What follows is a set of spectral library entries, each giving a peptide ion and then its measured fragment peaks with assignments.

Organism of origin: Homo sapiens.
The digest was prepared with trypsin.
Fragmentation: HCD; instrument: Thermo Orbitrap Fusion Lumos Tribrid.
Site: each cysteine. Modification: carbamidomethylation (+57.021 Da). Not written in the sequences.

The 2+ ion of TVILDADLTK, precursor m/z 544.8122
84.044; 4
84.080; 5 "K-NH3 immonium"
86.096; 50 "L/I immonium"
101.071; 7
102.055; 2
110.071; 5
120.080; 12
128.107; 3
129.102; 9 "y1-H2O"
130.086; 3 "y1-NH3"
136.075; 3
147.112; 6 "y1"
173.128; 100 "a2"
178.280; 5
183.112; 2 "b2-H2O"
183.149; 2
185.164; 3
199.180; 10 "int. IL-CO"
200.139; 10
201.123; 39 "b2"
227.175; 5 "int. IL"
228.133; 8
229.118; 6 "int. LD"
244.165; 4
248.160; 10 "y2"
300.154; 3 "int. LDA"
302.098; 7 "int. DAD"
314.208; 3 "b3"
341.218; 6
342.203; 4 "int. ILD"
361.244; 8 "y3"
415.183; 13 "int. LDAD"
476.270; 5 "y4"
498.217; 3
516.232; 3
528.266; 11
547.308; 11 "y5"
662.334; 14 "y6"
775.419; 13 "y7"
888.503; 10 "y8"
Certainty: 99%